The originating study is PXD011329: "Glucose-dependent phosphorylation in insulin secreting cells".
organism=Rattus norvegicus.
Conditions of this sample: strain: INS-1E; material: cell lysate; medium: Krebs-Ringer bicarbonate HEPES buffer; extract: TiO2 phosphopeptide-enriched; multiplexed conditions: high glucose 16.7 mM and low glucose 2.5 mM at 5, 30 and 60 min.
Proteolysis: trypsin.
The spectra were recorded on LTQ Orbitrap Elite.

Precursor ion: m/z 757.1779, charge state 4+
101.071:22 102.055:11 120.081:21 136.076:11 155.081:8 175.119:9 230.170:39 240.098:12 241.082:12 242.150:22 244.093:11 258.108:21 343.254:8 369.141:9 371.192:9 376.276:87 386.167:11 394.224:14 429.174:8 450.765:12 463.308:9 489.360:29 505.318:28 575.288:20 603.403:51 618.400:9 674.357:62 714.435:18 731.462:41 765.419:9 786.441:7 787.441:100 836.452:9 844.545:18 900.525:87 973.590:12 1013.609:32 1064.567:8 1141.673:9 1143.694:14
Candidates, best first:
- (tmt)-SEEVLLLQEQINEQGLEIQNLK(tmt) | 99%
Modifications: a TMT 6/10/11-plex tag on the N-terminus and a TMT 6/10/11-plex tag on K22 | Explained intensity: 80% | Organism: Rattus norvegicus | Precursor neutral mass: 3024.682 Da
Peak identities: y(1) (376.276), y(2) (489.360), y(3) (603.403), y(4) (731.462), y(5) (844.545), y(6) (973.590), y(8) (1143.694), b(3) (575.288), b(4) (674.357), b(5) (787.441), b(6) (900.525), b(7) (1013.609), b(8) (1141.673), y(4)-NH3 (714.435), internal QE-H2O (240.098), internal LQ (242.150), internal NE (244.093), internal QE (258.108), internal LQE (371.192), internal QEQ (386.167), internal NEQG (429.174), imm(Q) (101.071), imm(E) (102.055), cleaved tag (230.170)